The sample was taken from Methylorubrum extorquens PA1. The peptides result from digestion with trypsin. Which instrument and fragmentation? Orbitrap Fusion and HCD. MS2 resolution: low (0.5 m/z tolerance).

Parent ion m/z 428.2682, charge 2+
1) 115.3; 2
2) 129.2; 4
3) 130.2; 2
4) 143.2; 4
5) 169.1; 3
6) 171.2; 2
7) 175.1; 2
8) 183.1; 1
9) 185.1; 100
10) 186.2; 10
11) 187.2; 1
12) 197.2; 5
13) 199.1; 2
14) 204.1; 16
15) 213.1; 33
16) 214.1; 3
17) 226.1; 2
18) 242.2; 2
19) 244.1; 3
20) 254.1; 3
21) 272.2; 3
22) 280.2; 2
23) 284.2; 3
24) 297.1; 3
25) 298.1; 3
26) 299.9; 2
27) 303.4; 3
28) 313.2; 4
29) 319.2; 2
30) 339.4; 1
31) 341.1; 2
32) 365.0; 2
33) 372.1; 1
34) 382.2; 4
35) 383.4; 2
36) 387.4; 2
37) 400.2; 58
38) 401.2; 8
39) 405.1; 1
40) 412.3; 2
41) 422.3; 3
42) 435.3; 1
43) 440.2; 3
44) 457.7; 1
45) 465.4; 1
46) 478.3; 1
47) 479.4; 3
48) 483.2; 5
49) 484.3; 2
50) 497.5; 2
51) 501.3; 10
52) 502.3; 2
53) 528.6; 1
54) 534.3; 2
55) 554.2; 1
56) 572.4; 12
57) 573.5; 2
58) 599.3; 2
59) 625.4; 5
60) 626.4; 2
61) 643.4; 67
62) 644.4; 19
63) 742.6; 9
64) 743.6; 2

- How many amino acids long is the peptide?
  Length: 9 residues.

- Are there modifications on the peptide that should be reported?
  Negative.

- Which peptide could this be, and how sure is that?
  IVAATPVGK
P(correct): 0.99

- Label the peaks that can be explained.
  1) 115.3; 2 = unassigned
2) 129.2; 4 = y1-H2O
3) 130.2; 2 = unassigned
4) 143.2; 4 = unassigned
5) 169.1; 3 = unassigned
6) 171.2; 2 = unassigned
7) 175.1; 2 = unassigned
8) 183.1; 1 = unassigned
9) 185.1; 100 = a2
10) 186.2; 10 = unassigned
11) 187.2; 1 = unassigned
12) 197.2; 5 = unassigned
13) 199.1; 2 = unassigned
14) 204.1; 16 = y2
15) 213.1; 33 = b2
16) 214.1; 3 = unassigned
17) 226.1; 2 = unassigned
18) 242.2; 2 = unassigned
19) 244.1; 3 = unassigned
20) 254.1; 3 = unassigned
21) 272.2; 3 = unassigned
22) 280.2; 2 = unassigned
23) 284.2; 3 = b3
24) 297.1; 3 = unassigned
25) 298.1; 3 = unassigned
26) 299.9; 2 = unassigned
27) 303.4; 3 = y3
28) 313.2; 4 = unassigned
29) 319.2; 2 = unassigned
30) 339.4; 1 = unassigned
31) 341.1; 2 = unassigned
32) 365.0; 2 = unassigned
33) 372.1; 1 = unassigned
34) 382.2; 4 = unassigned
35) 383.4; 2 = unassigned
36) 387.4; 2 = unassigned
37) 400.2; 58 = y4
38) 401.2; 8 = y4 isotope
39) 405.1; 1 = unassigned
40) 412.3; 2 = unassigned
41) 422.3; 3 = unassigned
42) 435.3; 1 = unassigned
43) 440.2; 3 = unassigned
44) 457.7; 1 = unassigned
45) 465.4; 1 = unassigned
46) 478.3; 1 = unassigned
47) 479.4; 3 = unassigned
48) 483.2; 5 = y5-H2O
49) 484.3; 2 = unassigned
50) 497.5; 2 = unassigned
51) 501.3; 10 = y5
52) 502.3; 2 = y5 isotope
53) 528.6; 1 = unassigned
54) 534.3; 2 = unassigned
55) 554.2; 1 = unassigned
56) 572.4; 12 = y6
57) 573.5; 2 = y6 isotope
58) 599.3; 2 = unassigned
59) 625.4; 5 = y7-H2O
60) 626.4; 2 = unassigned
61) 643.4; 67 = y7
62) 644.4; 19 = y7 isotope
63) 742.6; 9 = y8
64) 743.6; 2 = y8 isotope